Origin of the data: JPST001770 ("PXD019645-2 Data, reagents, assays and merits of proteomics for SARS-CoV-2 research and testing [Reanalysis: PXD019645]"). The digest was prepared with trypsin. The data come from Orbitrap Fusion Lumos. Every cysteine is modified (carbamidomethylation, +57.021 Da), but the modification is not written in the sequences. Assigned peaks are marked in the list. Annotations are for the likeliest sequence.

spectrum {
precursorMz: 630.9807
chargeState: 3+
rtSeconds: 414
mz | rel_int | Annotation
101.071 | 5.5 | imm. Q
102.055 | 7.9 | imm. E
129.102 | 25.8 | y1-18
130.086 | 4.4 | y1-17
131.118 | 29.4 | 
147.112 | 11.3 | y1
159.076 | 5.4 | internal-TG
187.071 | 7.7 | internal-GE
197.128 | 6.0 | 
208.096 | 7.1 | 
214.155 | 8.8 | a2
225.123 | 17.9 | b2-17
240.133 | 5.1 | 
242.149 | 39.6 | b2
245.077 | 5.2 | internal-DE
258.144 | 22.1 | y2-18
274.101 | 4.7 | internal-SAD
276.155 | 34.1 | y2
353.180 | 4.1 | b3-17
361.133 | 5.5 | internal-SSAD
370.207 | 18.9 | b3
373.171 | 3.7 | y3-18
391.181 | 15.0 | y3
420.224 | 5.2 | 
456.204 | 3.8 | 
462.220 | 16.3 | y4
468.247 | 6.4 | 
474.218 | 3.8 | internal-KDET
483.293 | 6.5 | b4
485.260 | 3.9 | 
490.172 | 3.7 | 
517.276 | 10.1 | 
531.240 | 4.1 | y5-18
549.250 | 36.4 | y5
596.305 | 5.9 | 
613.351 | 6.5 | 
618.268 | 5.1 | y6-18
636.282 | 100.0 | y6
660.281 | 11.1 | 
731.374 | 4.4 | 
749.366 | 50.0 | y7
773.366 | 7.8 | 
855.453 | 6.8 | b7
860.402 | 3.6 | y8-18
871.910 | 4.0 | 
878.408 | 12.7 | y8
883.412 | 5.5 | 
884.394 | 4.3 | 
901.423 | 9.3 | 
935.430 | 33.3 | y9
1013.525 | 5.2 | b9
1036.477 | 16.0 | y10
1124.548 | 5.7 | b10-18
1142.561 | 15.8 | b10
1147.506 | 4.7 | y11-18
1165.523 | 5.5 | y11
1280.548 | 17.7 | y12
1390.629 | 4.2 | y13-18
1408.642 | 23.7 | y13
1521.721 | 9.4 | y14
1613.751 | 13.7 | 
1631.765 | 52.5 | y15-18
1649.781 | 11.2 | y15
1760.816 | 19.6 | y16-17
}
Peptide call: LQQLKDETGELSSADEK
Est. probability: 99%
Not ruled out: -
Modified residues: none
Formula: C78H131N21O33
Monoisotopic mass: 1889.9218 Da
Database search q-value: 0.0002
Precursor neutral mass: 1889.920 Da
Order not fixed by the main ion series: L1-Q2